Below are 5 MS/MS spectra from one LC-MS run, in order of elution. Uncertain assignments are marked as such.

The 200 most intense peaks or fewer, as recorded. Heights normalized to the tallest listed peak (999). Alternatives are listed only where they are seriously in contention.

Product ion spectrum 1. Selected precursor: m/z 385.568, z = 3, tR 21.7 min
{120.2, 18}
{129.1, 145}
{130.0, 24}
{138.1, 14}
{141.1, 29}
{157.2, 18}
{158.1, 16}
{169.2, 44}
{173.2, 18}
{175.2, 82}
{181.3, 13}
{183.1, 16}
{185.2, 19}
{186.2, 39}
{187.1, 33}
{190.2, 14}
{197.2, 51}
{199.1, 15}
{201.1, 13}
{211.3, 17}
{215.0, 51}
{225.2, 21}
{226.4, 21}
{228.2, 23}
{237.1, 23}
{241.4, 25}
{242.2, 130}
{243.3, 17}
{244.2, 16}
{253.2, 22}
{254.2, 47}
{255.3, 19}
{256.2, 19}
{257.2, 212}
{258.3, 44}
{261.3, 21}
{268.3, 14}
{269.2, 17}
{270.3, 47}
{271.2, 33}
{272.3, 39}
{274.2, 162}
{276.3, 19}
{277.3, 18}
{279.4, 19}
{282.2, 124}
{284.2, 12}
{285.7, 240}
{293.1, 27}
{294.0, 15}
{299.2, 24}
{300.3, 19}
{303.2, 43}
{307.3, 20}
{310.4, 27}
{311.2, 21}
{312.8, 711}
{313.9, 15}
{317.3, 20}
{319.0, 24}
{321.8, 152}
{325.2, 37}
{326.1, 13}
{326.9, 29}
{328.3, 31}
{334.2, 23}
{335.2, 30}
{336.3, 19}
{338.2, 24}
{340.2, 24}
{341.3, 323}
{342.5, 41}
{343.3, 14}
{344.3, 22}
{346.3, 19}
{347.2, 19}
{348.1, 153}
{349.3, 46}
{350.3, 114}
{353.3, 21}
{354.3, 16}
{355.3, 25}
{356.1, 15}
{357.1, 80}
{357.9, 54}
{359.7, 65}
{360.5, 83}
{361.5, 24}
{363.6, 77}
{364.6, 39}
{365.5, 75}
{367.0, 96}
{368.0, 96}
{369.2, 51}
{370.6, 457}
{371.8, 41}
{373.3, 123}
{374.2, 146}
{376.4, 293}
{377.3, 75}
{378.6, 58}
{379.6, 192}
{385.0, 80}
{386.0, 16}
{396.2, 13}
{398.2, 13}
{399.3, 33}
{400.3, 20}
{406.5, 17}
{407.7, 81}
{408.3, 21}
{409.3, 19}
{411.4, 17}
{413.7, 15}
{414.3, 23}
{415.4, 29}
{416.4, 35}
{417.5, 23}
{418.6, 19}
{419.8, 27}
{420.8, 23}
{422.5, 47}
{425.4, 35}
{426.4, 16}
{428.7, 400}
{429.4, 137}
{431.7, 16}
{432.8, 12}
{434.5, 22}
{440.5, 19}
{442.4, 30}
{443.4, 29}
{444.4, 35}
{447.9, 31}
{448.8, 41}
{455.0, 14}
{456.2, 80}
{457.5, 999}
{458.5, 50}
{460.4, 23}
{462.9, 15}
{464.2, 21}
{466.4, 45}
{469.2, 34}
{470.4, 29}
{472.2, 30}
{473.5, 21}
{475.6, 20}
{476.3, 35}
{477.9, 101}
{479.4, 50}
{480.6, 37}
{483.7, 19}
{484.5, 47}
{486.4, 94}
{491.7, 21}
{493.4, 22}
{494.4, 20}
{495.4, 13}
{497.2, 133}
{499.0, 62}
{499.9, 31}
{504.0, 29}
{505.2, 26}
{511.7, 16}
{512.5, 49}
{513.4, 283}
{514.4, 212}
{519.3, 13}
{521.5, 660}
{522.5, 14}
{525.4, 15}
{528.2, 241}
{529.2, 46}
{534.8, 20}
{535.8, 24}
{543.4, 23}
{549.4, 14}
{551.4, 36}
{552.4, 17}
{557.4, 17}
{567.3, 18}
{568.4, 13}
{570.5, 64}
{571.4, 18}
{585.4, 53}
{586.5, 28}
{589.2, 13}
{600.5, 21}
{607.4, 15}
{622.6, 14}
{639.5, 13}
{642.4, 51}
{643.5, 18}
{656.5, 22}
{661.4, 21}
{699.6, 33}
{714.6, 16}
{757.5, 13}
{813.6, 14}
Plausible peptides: no reliable match
Measured neutral mass: 1153.682 Da

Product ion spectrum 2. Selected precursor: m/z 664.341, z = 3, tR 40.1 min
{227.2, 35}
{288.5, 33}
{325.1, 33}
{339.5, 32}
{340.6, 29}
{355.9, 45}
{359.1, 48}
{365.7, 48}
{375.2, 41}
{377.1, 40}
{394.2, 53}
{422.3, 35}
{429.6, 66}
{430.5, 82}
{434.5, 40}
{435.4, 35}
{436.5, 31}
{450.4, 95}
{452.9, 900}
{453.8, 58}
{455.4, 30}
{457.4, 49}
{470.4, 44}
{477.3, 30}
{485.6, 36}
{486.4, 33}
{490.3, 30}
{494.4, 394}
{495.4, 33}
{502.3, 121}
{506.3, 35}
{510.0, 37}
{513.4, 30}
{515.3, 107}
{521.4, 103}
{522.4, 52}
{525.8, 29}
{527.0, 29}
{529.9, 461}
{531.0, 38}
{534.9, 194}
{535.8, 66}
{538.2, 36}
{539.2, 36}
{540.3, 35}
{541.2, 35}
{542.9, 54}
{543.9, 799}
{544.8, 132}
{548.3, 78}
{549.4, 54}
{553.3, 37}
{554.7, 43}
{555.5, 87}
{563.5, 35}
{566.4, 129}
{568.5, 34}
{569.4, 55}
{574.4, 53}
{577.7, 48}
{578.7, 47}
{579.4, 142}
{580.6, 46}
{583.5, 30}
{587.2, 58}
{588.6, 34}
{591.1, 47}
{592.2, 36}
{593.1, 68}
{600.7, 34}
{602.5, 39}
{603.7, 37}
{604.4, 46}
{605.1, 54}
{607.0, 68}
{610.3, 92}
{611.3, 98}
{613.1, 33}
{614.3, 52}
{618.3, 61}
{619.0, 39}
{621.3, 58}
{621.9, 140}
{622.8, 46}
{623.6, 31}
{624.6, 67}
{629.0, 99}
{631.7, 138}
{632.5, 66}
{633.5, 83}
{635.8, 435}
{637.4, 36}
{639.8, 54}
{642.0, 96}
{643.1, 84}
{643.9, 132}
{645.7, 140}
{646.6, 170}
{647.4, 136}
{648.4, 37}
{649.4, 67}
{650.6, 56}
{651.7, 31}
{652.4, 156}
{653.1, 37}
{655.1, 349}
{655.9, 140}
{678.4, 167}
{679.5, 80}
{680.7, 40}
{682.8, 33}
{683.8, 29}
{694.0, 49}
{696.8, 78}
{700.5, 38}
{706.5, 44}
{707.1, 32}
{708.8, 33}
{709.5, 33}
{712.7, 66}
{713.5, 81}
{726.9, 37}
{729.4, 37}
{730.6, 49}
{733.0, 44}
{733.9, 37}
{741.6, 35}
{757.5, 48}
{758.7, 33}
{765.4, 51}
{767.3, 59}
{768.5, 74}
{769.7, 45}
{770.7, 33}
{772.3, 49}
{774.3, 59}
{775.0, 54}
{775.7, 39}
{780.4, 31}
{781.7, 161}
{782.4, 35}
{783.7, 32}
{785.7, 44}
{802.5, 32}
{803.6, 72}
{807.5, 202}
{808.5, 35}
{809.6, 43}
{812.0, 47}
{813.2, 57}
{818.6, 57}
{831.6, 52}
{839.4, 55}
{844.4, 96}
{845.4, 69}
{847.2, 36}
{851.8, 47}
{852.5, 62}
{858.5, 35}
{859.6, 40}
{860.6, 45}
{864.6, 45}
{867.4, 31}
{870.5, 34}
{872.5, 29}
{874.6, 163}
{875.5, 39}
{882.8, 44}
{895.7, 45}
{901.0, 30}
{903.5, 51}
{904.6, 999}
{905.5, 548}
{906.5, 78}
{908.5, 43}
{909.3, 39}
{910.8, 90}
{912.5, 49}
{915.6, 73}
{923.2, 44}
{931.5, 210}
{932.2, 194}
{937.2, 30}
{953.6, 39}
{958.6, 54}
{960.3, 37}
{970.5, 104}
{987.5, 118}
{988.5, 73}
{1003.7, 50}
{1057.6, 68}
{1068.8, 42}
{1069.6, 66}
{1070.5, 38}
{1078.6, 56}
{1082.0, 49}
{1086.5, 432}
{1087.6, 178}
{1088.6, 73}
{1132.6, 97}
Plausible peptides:
* KNSVHYEEVPEVEFKR with an M+1 precursor (0.99)
Modifications: none | Matched intensity: 40% | Protein's organism: Staphylococcus aureus | Measured neutral mass: 1990.001 Da (M+1 peak)
Annotated peaks: y7 = 904.6; y7 2+ = 452.9; b9 2+ = 543.9; y7 13C = 905.5; b9 = 1086.5; b8 2+ = 494.4; y15 2+ = 931.5; y6 = 807.5; b9-H2O 2+ = 534.9; b9 13C = 1087.6; y5 = 678.4; y14 2+ = 874.6; y12 2+ = 781.7; y4 = 579.4; y10 2+ = 631.7; b5 = 566.4; y8 2+ = 502.3; b8 = 987.5; b8-NH3 = 970.5; y12 3+ = 521.4; y9 = 1132.6; b14 2+ = 844.4; y3 = 450.4; y5 13C = 679.5; b8 13C = 988.5; y4 13C = 580.6; y6 13C = 808.5; b7 = 858.5

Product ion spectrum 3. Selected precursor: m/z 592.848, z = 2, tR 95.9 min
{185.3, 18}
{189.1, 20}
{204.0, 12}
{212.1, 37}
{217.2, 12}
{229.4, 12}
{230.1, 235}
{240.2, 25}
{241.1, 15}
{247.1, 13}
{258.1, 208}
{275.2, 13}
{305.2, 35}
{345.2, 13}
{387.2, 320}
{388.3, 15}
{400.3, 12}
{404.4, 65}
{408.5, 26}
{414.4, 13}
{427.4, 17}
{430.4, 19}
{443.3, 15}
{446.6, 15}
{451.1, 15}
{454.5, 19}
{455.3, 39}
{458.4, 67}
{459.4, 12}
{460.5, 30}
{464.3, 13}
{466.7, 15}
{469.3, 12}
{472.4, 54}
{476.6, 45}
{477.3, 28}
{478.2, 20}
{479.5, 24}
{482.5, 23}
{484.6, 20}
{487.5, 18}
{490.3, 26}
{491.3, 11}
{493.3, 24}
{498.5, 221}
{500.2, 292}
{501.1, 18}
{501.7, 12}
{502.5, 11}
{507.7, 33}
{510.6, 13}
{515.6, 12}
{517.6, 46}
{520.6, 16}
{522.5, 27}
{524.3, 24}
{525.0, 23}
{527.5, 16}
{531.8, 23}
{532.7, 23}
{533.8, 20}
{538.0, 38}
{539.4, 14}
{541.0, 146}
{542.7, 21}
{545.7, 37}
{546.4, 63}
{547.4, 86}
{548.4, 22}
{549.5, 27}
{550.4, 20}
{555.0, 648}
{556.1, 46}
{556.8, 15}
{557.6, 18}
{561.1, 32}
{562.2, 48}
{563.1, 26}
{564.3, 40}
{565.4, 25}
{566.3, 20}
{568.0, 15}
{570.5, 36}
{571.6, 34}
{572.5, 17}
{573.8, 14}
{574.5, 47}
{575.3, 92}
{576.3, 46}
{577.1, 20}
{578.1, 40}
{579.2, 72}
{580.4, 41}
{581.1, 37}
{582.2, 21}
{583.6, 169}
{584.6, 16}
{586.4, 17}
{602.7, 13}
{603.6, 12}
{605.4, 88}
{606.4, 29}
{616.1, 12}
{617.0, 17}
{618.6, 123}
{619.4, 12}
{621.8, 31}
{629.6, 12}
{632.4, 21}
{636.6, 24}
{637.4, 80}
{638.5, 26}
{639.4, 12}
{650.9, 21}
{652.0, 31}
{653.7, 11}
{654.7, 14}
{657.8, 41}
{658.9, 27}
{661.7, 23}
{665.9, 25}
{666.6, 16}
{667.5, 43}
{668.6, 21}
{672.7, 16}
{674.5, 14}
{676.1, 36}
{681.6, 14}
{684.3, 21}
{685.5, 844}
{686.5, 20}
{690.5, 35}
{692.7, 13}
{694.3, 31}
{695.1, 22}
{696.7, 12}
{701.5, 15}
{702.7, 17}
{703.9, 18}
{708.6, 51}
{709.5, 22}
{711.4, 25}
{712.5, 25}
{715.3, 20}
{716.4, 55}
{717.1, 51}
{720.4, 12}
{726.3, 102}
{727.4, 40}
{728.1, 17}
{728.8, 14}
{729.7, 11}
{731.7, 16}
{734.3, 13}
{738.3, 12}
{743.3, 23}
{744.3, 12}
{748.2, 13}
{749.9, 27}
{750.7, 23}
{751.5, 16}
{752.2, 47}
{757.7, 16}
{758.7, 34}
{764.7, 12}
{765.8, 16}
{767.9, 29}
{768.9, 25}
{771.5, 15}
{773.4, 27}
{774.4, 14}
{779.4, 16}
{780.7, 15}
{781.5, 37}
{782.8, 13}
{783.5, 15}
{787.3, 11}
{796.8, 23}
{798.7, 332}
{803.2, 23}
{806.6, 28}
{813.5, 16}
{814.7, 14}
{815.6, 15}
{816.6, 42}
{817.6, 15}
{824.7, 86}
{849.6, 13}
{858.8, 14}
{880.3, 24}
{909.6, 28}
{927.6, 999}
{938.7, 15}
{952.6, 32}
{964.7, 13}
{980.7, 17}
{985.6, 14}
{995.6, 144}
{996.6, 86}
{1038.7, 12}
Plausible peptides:
* [+57.0215]-SLEIPAIVGTK (0.55)
Measured neutral mass: 1183.681 Da
Annotated peaks: y9 = 927.6; y7 = 685.5; y8 = 798.7; b3 = 387.2; b4 = 500.2; a2 or y2-H2O = 230.1; b2 = 258.1; y4 = 404.4; y3 = 305.2; b2-H2O = 240.2; y7 13C = 686.5; b4 13C = 501.1; b3 13C = 388.3

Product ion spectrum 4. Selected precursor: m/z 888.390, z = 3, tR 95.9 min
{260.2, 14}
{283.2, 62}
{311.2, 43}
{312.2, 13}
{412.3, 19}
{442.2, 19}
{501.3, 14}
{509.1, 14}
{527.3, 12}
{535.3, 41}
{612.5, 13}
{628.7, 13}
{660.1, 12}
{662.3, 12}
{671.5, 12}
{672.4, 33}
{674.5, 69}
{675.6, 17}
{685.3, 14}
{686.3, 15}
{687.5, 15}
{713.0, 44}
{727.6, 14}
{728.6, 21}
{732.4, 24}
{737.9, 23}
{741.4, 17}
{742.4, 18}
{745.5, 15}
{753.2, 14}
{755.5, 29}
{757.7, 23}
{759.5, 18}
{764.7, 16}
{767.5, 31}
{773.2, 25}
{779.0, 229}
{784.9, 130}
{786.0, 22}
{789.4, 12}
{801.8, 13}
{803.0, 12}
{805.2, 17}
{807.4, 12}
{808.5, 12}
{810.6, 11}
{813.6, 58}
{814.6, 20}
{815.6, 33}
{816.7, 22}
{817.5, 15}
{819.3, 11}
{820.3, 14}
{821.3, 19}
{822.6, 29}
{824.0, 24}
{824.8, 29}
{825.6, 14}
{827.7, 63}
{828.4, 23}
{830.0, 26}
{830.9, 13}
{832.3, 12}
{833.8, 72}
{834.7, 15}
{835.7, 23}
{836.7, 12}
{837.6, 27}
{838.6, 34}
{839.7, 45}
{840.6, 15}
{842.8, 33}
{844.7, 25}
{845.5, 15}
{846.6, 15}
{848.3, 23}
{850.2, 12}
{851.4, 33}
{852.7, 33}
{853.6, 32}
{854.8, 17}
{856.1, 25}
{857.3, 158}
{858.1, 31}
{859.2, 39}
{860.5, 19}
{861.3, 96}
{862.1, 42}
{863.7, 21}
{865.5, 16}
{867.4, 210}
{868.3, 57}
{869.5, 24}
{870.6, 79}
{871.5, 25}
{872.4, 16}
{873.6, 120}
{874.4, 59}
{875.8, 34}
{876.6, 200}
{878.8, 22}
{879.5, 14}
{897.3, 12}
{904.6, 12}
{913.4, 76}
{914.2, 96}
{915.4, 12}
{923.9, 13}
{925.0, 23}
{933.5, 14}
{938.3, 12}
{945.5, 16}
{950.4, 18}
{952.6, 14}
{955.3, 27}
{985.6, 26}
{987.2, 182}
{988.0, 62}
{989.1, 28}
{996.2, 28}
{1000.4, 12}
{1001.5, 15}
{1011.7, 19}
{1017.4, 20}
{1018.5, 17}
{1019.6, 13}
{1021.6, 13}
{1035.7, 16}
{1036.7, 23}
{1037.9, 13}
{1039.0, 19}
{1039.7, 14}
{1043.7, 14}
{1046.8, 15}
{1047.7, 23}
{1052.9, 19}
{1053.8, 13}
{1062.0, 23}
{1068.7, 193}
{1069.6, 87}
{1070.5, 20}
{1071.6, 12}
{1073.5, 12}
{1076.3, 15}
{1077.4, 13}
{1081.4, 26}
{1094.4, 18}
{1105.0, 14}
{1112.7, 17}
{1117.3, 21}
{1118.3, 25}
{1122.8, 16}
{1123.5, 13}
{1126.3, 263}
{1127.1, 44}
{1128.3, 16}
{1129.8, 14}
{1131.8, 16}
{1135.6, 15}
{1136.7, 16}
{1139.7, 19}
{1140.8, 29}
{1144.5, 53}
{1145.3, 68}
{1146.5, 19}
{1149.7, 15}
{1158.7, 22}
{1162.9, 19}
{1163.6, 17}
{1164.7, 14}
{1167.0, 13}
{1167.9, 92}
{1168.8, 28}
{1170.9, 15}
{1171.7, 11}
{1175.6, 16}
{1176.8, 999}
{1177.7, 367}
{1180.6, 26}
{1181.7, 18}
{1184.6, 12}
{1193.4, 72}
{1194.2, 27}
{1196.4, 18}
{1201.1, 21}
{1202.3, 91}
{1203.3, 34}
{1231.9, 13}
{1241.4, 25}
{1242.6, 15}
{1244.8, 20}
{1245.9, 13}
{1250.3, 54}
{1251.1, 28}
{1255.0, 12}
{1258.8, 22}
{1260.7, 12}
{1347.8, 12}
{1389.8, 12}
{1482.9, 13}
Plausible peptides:
* YFTDYM[+15.9949]LSYDYDADKGWHDLK with an M+1 precursor (0.99)
Modifications: oxidation on M6 | Matched intensity: 34% | Protein's organism: Staphylococcus aureus | Measured neutral mass: 2662.148 Da (M+1 peak)
Annotated peaks: y19 2+ = 1176.8; y18 2+ = 1126.3; y19-H2O 3+ or y19-NH3 3+ = 779.0; y17 2+ = 1068.7; y16 2+ = 987.2; y14 2+ = 857.3; y19 3+ = 784.9; y19-H2O 2+ or y19-NH3 2+ = 1167.9; b19 2+ = 1202.3; y15 2+ = 913.4; a2 = 283.2; y13 2+ = 813.6; b18 2+ = 1144.5; b2 = 311.2; y6 = 755.5

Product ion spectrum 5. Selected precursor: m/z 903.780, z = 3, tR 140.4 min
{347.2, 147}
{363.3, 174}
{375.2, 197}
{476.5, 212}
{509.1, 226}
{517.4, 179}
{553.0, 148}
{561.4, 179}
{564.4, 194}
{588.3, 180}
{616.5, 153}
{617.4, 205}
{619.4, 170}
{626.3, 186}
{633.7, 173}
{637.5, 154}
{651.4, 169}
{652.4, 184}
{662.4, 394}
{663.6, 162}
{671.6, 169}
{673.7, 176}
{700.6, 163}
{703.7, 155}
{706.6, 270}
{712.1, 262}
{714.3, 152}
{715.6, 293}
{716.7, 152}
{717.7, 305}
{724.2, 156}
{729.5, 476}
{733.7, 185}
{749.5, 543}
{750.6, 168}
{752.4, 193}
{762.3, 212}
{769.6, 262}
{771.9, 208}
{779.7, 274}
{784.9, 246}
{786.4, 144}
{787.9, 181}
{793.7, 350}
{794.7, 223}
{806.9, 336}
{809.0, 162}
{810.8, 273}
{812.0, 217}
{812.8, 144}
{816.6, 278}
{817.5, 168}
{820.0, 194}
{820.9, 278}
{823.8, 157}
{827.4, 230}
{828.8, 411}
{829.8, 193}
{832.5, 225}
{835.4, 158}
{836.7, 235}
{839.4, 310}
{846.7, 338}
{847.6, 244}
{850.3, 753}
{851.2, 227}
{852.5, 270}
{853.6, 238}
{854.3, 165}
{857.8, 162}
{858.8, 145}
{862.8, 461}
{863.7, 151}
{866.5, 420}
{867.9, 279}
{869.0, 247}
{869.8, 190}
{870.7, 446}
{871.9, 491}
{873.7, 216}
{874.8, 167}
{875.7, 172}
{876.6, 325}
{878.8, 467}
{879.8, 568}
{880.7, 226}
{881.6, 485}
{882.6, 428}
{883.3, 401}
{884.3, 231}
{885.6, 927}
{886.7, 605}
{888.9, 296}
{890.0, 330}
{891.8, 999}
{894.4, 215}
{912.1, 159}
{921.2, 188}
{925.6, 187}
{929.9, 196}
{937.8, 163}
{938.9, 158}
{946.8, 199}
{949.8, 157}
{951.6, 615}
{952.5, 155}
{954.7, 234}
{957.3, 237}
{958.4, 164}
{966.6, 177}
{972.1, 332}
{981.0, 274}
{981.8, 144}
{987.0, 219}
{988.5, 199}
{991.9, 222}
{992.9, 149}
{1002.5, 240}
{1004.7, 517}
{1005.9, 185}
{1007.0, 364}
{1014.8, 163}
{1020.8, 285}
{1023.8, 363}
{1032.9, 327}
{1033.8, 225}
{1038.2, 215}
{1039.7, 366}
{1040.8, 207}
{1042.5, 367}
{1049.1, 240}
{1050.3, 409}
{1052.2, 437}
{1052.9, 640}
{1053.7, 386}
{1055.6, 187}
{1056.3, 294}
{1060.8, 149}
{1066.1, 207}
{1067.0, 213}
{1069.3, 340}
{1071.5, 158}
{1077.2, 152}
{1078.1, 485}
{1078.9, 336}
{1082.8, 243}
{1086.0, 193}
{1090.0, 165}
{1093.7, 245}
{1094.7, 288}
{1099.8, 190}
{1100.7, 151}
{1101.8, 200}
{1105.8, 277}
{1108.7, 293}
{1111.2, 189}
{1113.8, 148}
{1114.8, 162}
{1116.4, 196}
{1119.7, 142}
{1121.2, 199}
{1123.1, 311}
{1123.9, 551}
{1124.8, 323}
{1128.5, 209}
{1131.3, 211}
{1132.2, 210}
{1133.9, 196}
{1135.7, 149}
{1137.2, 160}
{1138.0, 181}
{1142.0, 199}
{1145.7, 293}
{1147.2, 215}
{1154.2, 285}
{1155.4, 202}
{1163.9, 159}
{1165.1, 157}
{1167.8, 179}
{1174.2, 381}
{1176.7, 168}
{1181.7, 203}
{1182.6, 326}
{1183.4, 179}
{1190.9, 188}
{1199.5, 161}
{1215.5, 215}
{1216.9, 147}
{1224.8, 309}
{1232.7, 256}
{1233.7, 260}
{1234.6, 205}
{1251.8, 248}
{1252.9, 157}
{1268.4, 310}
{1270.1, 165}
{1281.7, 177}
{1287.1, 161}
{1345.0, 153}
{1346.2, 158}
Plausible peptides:
* SKGGNYVTFGEFGLQATTTSWITSR with an M+1 precursor (0.40)
* SKGGNYVTFGEFGLQ[+0.9840]ATTTSWITSR (0.20)
* SKGGN[+0.9840]YVTFGEFGLQATTTSWITSR (0.10)
Measured neutral mass: 2708.318 Da (M+1 peak)
Annotated peaks (top candidate): y7 = 850.3; y8 = 951.6; b17 2+ = 879.8; y6 = 749.5; b14 2+ = 729.5; y5 = 662.4; b15 2+ = 793.7; b7 = 706.6; y11 = 1251.8; b9 = 954.7; y7 13C = 851.2; y4 = 476.5; y3 = 363.3; y6 13C = 750.6; y11 13C = 1252.9; y8 13C = 952.5

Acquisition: Sample species: Staphylococcus aureus subsp. aureus str. Newman. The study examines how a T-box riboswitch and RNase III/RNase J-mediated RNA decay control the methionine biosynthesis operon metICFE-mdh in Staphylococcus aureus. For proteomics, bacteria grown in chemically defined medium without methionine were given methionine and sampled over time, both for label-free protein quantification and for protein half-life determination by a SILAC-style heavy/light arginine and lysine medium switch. Conditions of this sample: strain: Newman; material: cells; medium: chemically defined medium without methionine; treatment: methionine addition after methionine deprivation; dose: 10 mM methionine; time: 60 min after methionine addition; method: Orbitrap Elite, label-free. Protease: trypsin. Which fragmentation method? CID. Low-resolution MS/MS; allow 0.5 m/z on fragment masses.